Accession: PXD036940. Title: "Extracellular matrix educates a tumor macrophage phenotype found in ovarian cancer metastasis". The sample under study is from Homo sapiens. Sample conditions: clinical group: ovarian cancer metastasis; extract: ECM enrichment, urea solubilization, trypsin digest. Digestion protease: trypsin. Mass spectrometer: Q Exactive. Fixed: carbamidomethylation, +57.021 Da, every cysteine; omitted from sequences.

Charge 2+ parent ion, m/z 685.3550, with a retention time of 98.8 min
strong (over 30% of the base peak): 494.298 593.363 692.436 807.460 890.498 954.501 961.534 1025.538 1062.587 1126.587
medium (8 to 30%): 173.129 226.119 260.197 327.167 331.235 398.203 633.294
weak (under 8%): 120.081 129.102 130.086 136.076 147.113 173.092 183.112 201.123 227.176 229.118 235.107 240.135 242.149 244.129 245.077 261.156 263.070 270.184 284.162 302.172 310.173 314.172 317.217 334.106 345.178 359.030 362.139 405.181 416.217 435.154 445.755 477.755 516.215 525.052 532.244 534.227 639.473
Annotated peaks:
m/z 147.113: y1
m/z 260.197: y2
m/z 331.235: y3
m/z 494.298: y4
m/z 593.363: y5
m/z 692.436: y6
m/z 807.460: y7
m/z 954.501: y8
m/z 477.755: y8(2+)
m/z 1025.538: y9
m/z 1126.587: y10
m/z 244.129: b2
m/z 345.178: b3
m/z 416.217: b4
m/z 129.102: y1-H2O
m/z 130.086: y1-NH3
m/z 890.498: y8-CH4SO
m/z 445.755: y8-CH4SO(2+)
m/z 961.534: y9-CH4SO
m/z 1062.587: y10-CH4SO
m/z 226.119: b2-H2O
m/z 327.167: b3-H2O
m/z 398.203: b4-H2O
m/z 173.092: int(TA)
m/z 173.129: int(VT-CO)
m/z 183.112: int(VT-H2O)
m/z 201.123: int(VT)
m/z 235.107: int(YA)
m/z 263.070: int(M[+15.9949]D)
m/z 314.172: int(DVV)
m/z 334.106: int(AM[+15.9949]D)
m/z 362.139: int(M[+15.9949]DV)
m/z 435.154: int(TAM[+15.9949]D)
m/z 136.076: imm. Y
Best candidate: [+43.0058]-TVTAM[+15.9949]DVVYALK
How sure: good
Runners-up: none
Molecular formula: C60H100N14O20S
Error: -0.3 ppm
Bond coverage: 10 of 11
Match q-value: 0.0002
Protein: Histone H4 (H4C1, P62805)
Measured neutral mass: 1368.695 Da